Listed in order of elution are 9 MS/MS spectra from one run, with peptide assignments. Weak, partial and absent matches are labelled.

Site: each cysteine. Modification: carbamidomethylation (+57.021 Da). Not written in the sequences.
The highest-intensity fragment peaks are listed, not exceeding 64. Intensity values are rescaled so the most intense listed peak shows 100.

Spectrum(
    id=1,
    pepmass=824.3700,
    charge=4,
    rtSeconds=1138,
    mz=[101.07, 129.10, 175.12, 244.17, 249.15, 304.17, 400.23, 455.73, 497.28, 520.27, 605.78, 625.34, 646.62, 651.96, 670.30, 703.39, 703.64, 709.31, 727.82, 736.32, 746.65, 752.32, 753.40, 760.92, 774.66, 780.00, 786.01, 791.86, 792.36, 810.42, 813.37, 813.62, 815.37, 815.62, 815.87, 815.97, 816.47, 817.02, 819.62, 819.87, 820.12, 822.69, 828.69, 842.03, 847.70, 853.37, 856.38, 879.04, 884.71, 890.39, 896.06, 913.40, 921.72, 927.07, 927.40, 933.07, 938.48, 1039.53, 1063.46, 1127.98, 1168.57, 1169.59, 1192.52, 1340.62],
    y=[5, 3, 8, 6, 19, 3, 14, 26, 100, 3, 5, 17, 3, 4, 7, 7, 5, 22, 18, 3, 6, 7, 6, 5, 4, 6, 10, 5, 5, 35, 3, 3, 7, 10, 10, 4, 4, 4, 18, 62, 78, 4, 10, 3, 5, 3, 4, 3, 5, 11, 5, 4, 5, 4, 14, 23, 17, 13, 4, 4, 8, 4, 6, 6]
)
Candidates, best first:
  QRQPREDGNEEDKENQ[Deamidated]GDETQGQQPPQR	low, 50%
  QRQPREDGNEEDKENQGDETQGQQPPQR picked at isotope +1	low, 40%
  QRQPREDGNEEDKEN[Deamidated]QGDETQGQQPPQR	very low, 5%
Explained peaks, taking the likeliest candidate: 101.07 (a1), 175.12 (y1), 249.15 (y4++), 400.23 (y3), 455.73 (b7++), 497.28 (y4), 520.27 (y9++), 605.78 (b10++), 625.34 (y5), 670.30 (b11++), 727.82 (b12++), 753.40 (y6), 791.86 (b13++), 792.36 (y14++), 810.42 (y7), 819.87 (parent-H2O++++), 820.12 (parent-NH3++++), 856.38 (b14++), 913.40 (b15++), 938.48 (y8), 1039.53 (y9), 1168.57 (y10), 1340.62 (y12)

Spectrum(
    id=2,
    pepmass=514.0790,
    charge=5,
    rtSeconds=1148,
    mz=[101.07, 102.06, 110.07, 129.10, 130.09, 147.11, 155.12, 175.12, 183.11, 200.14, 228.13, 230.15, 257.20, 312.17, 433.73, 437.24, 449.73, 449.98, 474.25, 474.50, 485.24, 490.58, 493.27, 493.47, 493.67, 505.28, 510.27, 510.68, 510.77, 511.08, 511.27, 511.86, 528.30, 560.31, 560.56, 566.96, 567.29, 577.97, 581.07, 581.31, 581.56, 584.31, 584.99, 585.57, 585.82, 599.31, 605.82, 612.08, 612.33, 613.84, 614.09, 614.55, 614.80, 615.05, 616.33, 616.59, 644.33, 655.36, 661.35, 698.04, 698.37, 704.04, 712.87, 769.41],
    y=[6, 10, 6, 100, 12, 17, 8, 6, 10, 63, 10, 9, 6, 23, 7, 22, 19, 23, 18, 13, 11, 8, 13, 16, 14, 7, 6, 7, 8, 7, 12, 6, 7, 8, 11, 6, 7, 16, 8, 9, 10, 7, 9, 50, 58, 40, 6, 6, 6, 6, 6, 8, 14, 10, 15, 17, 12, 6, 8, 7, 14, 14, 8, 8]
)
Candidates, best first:
  NITKQTQSKIDVHRKENAGAAEK	fairly high, 90%
PTMs: none; Calculated mass: 2565.3623 Da
Explained peaks: 101.07 (imm(Q)), 102.06 (imm(E)), 110.07 (imm(H)), 129.10 (y1-H2O), 130.09 (y1-NH3), 147.11 (y1), 200.14 (a2), 228.13 (b2), 437.24 (y12+++), 510.68 (parent-NH3^5), 584.99 (y16+++), 605.82 (y11++), 655.36 (y12++), 661.35 (y18+++), 704.04 (y19+++), 712.87 (y13++), 769.41 (y14++)

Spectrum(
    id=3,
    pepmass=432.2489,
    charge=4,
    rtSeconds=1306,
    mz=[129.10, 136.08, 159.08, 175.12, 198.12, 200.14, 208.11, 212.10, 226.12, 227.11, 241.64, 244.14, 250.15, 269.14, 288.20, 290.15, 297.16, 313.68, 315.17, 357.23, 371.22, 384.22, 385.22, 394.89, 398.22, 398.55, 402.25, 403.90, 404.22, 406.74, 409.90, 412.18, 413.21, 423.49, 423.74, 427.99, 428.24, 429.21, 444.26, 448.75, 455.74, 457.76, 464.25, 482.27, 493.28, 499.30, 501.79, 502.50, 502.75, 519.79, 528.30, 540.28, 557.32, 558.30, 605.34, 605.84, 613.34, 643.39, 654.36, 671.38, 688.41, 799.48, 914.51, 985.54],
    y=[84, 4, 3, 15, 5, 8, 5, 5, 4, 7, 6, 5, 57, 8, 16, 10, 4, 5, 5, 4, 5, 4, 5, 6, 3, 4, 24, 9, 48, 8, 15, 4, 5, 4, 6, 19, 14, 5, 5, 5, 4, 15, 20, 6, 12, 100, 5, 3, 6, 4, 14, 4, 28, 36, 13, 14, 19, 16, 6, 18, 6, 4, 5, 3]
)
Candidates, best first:
  SRISNLKDAKNPNLR	high, 99%
PTMs: none; Calculated mass: 1724.9646 Da
Explained peaks: 175.12 (y1), 200.14 (AK internal), 212.10 (NP internal), 227.11 (b2-NH3), 241.64 (y4-NH3++), 244.14 (b2), 250.15 (y4++), 288.20 (y2), 297.16 (ISN-H2O internal), 315.17 (ISN internal), 357.23 (b3), 371.22 (y6++), 385.22 (y3-NH3), 402.25 (y3), 406.74 (y7++), 409.90 (b11+++), 427.99 (parent-NH3++++), 428.24 (y11+++), 429.21 (DAKN internal), 444.26 (b4), 448.75 (b8-H2O++), 455.74 (y8-NH3++), 457.76 (b8++), 464.25 (y8++), 482.27 (y4-NH3), 493.28 (b9++), 499.30 (y4), 519.79 (y9-NH3++), 528.30 (y9++), 557.32 (b10++), 558.30 (b5), 605.34 (b11-H2O++), 605.84 (b11-NH3++), 613.34 (y5), 643.39 (a6), 654.36 (b6-NH3), 671.38 (b6), 799.48 (b7), 914.51 (b8), 985.54 (b9)

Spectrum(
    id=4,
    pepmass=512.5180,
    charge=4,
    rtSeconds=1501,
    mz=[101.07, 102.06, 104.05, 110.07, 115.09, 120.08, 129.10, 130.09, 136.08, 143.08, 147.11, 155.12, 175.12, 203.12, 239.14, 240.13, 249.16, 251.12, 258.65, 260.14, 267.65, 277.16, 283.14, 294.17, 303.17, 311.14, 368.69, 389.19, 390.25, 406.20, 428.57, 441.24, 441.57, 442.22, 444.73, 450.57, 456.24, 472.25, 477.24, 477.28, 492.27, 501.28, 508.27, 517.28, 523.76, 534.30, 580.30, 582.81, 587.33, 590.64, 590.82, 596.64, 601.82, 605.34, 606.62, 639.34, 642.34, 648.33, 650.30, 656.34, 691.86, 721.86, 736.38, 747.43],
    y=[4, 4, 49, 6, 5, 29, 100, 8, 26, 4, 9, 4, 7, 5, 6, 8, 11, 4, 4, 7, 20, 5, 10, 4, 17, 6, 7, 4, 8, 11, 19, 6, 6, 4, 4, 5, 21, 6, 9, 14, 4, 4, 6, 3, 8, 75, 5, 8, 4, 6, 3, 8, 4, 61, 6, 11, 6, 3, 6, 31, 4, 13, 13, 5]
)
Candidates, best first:
  MKEKQDKIYFMAGSSRK	high, 99%
PTMs: none; Calculated mass: 2046.0391 Da
Explained peaks: 101.07 (imm(Q)), 102.06 (imm(E)), 104.05 (imm(M)), 120.08 (imm(F)), 129.10 (y1-H2O), 130.09 (y1-NH3), 136.08 (imm(Y)), 147.11 (y1), 239.14 (y4++), 249.16 (IY-CO internal), 258.65 (y5-H2O++), 260.14 (b2), 267.65 (y5++), 277.16 (IY internal), 283.14 (YF-CO internal), 294.17 (y6-H2O++), 303.17 (y6++), 311.14 (YF internal), 368.69 (y7++), 389.19 (b3), 390.25 (y3), 442.22 (y8++), 444.73 (b7++), 477.28 (y4), 492.27 (b8-H2O++), 501.28 (b8++), 508.27 (parent-NH3++++), 517.28 (b4), 523.76 (y9++), 534.30 (y5), 580.30 (y10++), 582.81 (b9++), 587.33 (y6-H2O), 596.64 (y15+++), 605.34 (y6), 639.34 (y16+++), 656.34 (b10++), 721.86 (b11++), 736.38 (y7)

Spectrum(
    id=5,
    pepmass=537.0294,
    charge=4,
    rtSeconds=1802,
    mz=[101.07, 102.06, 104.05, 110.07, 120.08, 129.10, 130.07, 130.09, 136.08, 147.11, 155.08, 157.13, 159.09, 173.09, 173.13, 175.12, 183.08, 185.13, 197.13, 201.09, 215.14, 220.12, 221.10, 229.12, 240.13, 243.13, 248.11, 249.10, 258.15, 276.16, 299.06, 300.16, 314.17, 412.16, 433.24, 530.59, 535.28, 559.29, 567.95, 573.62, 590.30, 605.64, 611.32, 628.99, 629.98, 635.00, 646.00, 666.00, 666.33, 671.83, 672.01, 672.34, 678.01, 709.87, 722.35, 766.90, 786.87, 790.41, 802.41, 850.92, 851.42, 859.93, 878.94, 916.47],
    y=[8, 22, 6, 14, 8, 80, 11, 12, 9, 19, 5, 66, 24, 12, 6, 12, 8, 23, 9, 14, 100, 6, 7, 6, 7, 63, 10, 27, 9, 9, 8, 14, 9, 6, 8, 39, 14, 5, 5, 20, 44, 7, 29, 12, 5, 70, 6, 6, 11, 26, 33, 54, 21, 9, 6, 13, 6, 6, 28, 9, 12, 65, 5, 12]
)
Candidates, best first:
  LEALDANSRKQEAEWKEK	high, 99%
PTMs: none; Calculated mass: 2144.0862 Da
Explained peaks: 101.07 (imm(Q)), 102.06 (imm(E)), 129.10 (y1-H2O), 130.09 (y1-NH3), 147.11 (y1), 157.13 (AL-CO internal), 159.09 (imm(W)), 173.09 (EA-CO internal), 183.08 (EA-H2O internal), 185.13 (AL internal), 201.09 (EA internal), 215.14 (a2), 229.12 (LD internal), 243.13 (b2), 258.15 (y2-H2O), 276.16 (y2), 300.16 (ALD internal), 314.17 (b3), 535.28 (y13+++), 573.62 (y14+++), 611.32 (y15+++), 635.00 (y16+++), 678.01 (y17+++), 709.87 (y11++), 766.90 (y12++), 790.41 (y6), 802.41 (y13++), 850.92 (y14-H2O++), 851.42 (y14-NH3++), 859.93 (y14++), 916.47 (y15++)

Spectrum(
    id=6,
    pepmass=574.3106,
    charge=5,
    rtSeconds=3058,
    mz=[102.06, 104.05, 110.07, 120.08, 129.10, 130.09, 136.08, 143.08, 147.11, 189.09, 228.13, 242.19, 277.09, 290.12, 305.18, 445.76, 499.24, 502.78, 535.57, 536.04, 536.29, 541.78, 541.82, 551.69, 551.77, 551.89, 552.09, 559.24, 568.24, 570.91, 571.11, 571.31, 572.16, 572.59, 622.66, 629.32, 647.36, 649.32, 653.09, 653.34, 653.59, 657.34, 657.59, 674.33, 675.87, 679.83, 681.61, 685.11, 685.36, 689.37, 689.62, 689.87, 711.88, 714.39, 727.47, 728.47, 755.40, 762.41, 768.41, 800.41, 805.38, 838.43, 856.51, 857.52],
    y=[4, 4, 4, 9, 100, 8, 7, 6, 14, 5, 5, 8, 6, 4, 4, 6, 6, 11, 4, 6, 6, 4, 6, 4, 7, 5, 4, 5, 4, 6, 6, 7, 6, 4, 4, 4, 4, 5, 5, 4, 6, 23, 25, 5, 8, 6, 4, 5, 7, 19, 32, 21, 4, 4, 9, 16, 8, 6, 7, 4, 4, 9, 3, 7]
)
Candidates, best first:
  IKINEEFKNNKSETSSKKIEELMK	high, 99%
PTMs: none; Calculated mass: 2866.5110 Da
Explained peaks: 102.06 (imm(E)), 104.05 (imm(M)), 120.08 (imm(F)), 129.10 (y1-H2O), 130.09 (y1-NH3), 147.11 (y1), 242.19 (b2), 445.76 (y7++), 551.69 (y23^5), 551.89 (y23^5 isotope), 552.09 (y23^5 2nd isotope), 570.91 (parent-NH3^5), 571.11 (parent-NH3^5 isotope), 571.31 (parent-NH3^5 2nd isotope), 622.66 (y16+++), 647.36 (y11++), 649.32 (y5), 711.88 (y12++), 714.39 (y18+++), 755.40 (y13++), 762.41 (y6), 800.41 (y20+++)

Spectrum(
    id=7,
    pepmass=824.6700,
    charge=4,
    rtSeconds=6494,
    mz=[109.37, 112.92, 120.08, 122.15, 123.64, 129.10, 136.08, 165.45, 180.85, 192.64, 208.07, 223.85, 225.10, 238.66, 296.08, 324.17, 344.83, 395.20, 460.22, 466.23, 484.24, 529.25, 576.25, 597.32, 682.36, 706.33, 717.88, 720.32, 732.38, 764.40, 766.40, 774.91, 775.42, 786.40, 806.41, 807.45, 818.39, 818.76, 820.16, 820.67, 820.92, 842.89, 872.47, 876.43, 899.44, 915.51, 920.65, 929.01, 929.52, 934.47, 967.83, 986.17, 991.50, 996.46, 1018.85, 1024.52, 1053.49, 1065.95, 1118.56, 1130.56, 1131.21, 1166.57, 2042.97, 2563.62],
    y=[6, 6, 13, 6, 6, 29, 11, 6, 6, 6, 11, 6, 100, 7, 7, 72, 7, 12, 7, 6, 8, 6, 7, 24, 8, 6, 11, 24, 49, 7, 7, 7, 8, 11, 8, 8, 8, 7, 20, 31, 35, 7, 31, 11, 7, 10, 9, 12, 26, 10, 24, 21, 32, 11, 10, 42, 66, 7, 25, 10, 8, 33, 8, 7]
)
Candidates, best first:
  SHVATCSKYQNYIMEGVKATIKDASLQPR	fairly high, 90%
PTMs: only the fixed ones; Calculated mass: 3294.6489 Da
Explained peaks: 136.08 (imm(Y)), 225.10 (b2), 324.17 (b3), 395.20 (b4), 720.32 (b12++), 786.40 (y7), 820.16 (parent-H2O++++), 872.47 (y16++), 899.44 (b24+++), 929.01 (y17++), 967.83 (y25+++), 991.50 (y26+++), 1024.52 (y27+++)

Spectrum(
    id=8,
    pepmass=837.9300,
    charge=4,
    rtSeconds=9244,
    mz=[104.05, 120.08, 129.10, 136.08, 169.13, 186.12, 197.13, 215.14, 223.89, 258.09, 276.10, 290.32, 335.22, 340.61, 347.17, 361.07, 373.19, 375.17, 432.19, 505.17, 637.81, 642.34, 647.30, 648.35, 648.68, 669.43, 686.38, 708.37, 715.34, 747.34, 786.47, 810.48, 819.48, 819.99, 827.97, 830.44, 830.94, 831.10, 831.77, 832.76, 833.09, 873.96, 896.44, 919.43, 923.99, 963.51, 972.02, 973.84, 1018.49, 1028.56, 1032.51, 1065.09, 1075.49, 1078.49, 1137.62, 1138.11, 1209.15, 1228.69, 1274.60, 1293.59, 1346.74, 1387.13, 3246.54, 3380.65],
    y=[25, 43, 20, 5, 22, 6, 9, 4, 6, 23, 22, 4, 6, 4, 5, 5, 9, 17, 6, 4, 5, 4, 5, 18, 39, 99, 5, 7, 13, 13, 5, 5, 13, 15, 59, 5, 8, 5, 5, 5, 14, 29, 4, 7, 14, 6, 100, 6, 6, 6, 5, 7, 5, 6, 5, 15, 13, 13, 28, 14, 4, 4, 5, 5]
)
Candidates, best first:
  GSMVGPFQEAAFALPVSGMDKPVFTDPPVKTK	fairly high, 90%
PTMs: none; Calculated mass: 3347.6934 Da
Explained peaks: 104.05 (imm(M)), 120.08 (imm(F)), 129.10 (y1-H2O), 169.13 (PV-CO internal), 197.13 (PV internal), 258.09 (b3-H2O), 276.10 (b3), 335.22 (y6++), 347.17 (a4), 373.19 (PFQ internal), 375.17 (b4), 432.19 (b5), 648.35 (y18+++), 648.68 (y18+++ isotope), 669.43 (y6), 830.44 (y15++), 830.94 (y15++ isotope), 873.96 (y16++), 963.51 (y18-NH3++), 972.02 (y18++), 1028.56 (y19++), 1075.49 (b11), 1137.62 (y21++), 1228.69 (y11), 1293.59 (b13)

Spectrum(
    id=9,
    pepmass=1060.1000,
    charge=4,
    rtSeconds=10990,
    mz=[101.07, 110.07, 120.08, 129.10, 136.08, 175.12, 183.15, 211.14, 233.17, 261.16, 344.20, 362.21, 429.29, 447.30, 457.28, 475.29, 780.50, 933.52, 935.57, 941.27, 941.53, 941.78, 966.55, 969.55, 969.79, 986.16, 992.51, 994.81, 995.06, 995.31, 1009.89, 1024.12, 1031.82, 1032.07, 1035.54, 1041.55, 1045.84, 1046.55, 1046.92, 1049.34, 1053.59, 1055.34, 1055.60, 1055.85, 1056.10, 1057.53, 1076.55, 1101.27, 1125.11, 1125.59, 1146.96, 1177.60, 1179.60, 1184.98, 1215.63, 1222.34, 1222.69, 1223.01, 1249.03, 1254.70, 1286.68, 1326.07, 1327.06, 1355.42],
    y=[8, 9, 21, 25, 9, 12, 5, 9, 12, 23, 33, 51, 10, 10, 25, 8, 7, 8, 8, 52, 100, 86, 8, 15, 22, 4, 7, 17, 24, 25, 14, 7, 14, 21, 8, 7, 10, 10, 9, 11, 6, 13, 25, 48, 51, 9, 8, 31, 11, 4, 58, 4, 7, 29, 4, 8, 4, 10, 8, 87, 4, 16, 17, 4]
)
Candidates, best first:
  LFTLPLLHYLEVSGCGSLRAPGPGLAQGLPQLHSLVLRR picked at isotope +1	low, 60%
Explained peaks: 101.07 (imm(Q)), 110.07 (imm(H)), 120.08 (imm(F)), 136.08 (imm(Y)), 175.12 (y1), 233.17 (a2), 261.16 (b2), 344.20 (b3-H2O), 362.21 (b3), 447.30 (a4), 457.28 (b4-H2O), 475.29 (b4), 780.50 (b7-H2O), 935.57 (b8), 969.55 (y36++++), 969.79 (y36++++ isotope), 994.81 (y37++++), 995.06 (y37++++ isotope), 995.31 (y37++++ 2nd isotope), 1046.92 (y30+++), 1055.34 (parent-H2O++++), 1055.60 (parent-H2O++++ isotope), 1055.85 (parent-H2O++++ 2nd isotope), 1056.10 (parent-H2O++++ 3rd isotope), 1101.27 (y31+++), 1146.96 (y32+++), 1222.34 (y34+++), 1254.70 (y35+++), 1326.07 (y37+++)

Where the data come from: Source species: Homo sapiens. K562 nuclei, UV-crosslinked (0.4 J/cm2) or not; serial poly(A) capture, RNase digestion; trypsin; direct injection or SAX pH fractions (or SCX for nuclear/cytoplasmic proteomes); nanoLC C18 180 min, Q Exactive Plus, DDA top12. Protease for the digest: trypsin. Precursors were fragmented using HCD.